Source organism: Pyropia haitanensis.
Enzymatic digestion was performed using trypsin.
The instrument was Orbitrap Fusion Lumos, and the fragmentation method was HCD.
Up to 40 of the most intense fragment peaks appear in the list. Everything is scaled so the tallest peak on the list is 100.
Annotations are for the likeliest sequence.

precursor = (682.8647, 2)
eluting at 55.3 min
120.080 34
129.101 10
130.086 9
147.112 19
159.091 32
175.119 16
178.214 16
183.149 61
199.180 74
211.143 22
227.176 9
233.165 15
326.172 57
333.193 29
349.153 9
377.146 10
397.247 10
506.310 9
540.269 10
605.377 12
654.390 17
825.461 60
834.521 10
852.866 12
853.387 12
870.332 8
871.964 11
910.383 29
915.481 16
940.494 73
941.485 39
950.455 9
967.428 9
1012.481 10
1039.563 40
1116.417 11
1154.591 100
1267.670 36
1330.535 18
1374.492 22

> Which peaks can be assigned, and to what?
120.080 F immonium, 175.119 y1, 183.149 a2, 211.143 b2, 326.172 b3, 506.310 y4, 540.269 b5, 605.377 y5, 825.461 y7, 940.494 y8, 1039.563 y9, 1154.591 y10, 1267.670 y11

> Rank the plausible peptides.
PLDVDGYVAFLR, confident

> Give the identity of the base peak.
Ion: y10. m/z: 1154.591. Corresponds to the last 10 residues (DVDGYVAFLR), charge 1+.